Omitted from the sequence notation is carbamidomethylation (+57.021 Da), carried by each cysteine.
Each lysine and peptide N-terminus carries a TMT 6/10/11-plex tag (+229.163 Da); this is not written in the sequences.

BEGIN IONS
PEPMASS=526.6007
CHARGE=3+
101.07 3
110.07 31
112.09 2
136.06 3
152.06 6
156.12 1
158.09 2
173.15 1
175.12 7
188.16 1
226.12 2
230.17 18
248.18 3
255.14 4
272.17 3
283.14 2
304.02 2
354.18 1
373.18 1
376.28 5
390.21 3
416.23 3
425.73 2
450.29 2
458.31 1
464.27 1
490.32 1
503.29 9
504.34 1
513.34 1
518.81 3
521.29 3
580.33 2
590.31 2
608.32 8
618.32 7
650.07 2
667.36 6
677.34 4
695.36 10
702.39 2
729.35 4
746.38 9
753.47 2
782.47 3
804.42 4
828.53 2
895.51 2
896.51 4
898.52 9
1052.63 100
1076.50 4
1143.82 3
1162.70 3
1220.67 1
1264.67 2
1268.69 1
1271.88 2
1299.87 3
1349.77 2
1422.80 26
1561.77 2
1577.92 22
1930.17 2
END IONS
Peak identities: 101.07 [imm(Q)], 110.07 [imm(H)], 112.09 [imm(R-NH3)], 158.09 [y1-NH3], 175.12 [y1], 230.17 [intact tag], 373.18 [y3-NH3], 390.21 [y3], 464.27 [b2], 503.29 [y4], 521.29 [b3], 580.33 [a4], 590.31 [b4-H2O], 608.32 [b4], 618.32 [y5], 667.36 [a5], 677.34 [b5-H2O], 695.36 [b5], 729.35 [y6-NH3], 746.38 [y6]
Peptide: FSGSSHQDLSQR
Match confidence: secure, 99%
Mods: only the fixed ones
Formula: C63[13C]4H105N20[15N]O23
Theoretical neutral mass: 1576.7797 Da
Share of listed intensity explained: 35%
Bonds covered: 9 of 11
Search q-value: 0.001
From protein: Ribose-phosphate pyrophosphokinase 2 (PRPS2, P11908)
Protein positions: 7-18
Species: Homo sapiens
Precursor neutral mass: 1576.780 Da
Peptide ends: one end was not made by the enzyme
Order not fixed by the main ion series: F1-S2, S10-Q11

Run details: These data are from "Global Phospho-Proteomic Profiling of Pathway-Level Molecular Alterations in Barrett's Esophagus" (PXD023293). The sample was taken from Homo sapiens. The sample: material: esophageal biopsy; multiplexed: Barrett's esophagus, paired adjacent normal and non-Barrett's control biopsies. Digest: trypsin. Instrument used: Q Exactive HF-X. The peak lists were processed by MaxQuant, which moves fragments of known charge to their 1+ m/z.